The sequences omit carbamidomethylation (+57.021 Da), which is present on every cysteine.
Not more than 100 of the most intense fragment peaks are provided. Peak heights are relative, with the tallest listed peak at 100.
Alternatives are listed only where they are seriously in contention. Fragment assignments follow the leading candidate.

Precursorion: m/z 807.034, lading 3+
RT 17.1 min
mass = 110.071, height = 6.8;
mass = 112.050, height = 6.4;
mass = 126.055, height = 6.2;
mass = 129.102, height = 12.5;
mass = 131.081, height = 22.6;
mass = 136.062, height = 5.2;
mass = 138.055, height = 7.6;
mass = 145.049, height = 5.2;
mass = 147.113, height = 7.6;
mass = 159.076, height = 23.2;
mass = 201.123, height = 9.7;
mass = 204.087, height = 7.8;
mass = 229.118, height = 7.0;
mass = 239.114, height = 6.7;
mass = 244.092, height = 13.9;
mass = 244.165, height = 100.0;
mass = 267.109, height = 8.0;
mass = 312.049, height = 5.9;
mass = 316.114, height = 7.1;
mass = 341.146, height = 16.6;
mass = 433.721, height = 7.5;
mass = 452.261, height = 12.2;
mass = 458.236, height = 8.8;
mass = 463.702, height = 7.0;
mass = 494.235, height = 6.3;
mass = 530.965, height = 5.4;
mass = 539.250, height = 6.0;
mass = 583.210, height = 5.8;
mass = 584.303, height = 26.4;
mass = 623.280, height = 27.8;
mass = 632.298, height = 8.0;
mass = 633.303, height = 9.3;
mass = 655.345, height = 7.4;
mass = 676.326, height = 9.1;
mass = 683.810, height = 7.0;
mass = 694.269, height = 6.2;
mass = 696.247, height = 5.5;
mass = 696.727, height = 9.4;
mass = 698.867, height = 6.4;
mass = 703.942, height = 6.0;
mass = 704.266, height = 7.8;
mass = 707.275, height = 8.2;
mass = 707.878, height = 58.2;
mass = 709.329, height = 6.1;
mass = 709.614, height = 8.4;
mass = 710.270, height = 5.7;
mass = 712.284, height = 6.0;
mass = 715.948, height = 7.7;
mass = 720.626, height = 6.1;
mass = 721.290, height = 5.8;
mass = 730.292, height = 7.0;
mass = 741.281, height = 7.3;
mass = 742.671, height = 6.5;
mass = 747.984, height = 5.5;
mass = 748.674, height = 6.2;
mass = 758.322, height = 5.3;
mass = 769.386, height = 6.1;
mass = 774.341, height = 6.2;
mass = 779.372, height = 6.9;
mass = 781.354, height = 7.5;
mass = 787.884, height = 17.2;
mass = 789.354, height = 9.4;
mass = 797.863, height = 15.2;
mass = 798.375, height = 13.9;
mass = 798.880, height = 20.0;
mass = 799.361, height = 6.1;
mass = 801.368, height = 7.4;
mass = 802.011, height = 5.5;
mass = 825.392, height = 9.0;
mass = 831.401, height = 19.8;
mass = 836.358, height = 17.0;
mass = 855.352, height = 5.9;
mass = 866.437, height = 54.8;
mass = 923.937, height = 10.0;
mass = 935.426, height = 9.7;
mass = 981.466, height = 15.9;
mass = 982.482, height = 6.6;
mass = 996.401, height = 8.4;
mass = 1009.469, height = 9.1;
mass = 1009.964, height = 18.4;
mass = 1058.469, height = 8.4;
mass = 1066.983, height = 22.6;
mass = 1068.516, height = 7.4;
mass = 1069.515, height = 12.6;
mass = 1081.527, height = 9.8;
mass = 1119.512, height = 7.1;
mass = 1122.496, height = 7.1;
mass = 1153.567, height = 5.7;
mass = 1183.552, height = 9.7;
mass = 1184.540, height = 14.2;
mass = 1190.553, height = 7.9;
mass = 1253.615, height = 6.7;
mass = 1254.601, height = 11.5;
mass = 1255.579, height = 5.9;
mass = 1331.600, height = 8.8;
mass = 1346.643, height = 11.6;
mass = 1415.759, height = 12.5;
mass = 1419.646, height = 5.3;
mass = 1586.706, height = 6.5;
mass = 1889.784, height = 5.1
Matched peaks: 244.165: y2, 866.437: y8, 623.280: internal-PNAPQD, 584.303: y5, 159.076: b2, 131.081: a2, 1066.983: y21²⁺, 831.401: y16²⁺, 1009.964: y20²⁺ 13C, 787.884: y15²⁺, 341.146: internal-PQD, 129.102: y1-H2O, 923.937: y18²⁺, 1081.527: y10, 1009.469: y20²⁺, 1058.469: y21-NH3²⁺, 147.113: y1, 433.721: y8²⁺, 655.345: y6, 741.281: b8-NH3, 1122.496: y22-NH3²⁺, 779.372: y15-NH3²⁺, 110.071: immonium H, 1253.615: y12, 494.235: internal-PSHTA, 769.386: y7
Best candidate: SAQDGNNASPSHTASQPNAPQDPK, probability 0.99
Modified residues: none
Molecular formula: C97H151N33O40
Theoretical neutral mass: 2418.0796 Da
Explained intensity: 42%
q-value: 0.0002
Species: Mus musculus
Observed mass: 2418.080 Da

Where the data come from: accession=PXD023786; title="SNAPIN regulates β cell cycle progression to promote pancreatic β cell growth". Taxonomy: Mus musculus. enzyme=trypsin. The instrument in this experiment was Orbitrap Fusion Lumos; ions were fragmented by HCD.